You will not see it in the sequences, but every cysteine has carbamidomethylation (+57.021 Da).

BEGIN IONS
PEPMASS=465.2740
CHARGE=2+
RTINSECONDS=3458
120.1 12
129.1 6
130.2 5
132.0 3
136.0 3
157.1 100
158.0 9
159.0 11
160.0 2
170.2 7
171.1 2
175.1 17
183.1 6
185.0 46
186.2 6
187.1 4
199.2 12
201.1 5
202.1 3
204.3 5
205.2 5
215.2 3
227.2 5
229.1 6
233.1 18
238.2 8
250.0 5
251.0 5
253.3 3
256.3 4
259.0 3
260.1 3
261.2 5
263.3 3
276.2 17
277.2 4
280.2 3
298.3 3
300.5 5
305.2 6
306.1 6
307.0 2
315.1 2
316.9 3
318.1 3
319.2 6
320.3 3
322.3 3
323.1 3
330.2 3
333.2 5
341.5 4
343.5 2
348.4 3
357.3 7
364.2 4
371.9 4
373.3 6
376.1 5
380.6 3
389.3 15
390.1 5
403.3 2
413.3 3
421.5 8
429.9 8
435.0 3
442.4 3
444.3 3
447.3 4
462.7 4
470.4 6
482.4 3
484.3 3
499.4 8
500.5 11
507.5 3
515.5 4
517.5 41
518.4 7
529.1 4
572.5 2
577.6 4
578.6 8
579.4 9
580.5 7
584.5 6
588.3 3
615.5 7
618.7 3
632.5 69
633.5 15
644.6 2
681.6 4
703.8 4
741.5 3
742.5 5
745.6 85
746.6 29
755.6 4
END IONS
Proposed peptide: ALLDQLTR (99%)
Elemental formula: C40H72N12O13 | Monoisotopic mass: 928.5342 Da | Explained intensity: 55% | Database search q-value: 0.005 | Precursor neutral mass: 928.533 Da | Stretches of unproven order: none
Annotated peaks:
* 175.1 = y1
* 276.2 = y2
* 389.3 = y3
* 517.5 = y4
* 632.5 = y5
* 745.6 = y6
* 429.9 = y7++
* 185.0 = b2
* 298.3 = b3
* 413.3 = b4
* 499.4 = y4-H2O
* 500.5 = y4-NH3
* 280.2 = b3-H2O
* 157.1 = a2
* 390.1 = y3 iso1
* 518.4 = y4 iso1
* 633.5 = y5 iso1
* 746.6 = y6 iso1

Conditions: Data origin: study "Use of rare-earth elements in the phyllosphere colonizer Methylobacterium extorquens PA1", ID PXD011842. The sample was sourced from Methylorubrum extorquens PA1. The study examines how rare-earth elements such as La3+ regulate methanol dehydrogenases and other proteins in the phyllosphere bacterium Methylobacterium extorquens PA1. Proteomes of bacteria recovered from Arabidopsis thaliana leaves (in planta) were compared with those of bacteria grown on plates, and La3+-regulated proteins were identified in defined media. Recorded for this sample: strain: PA1; material: bacterial cells. enzyme=trypsin. Fragmentation was carried out by HCD, with Orbitrap Fusion as the instrument. MS2 resolution: low (0.5 m/z tolerance).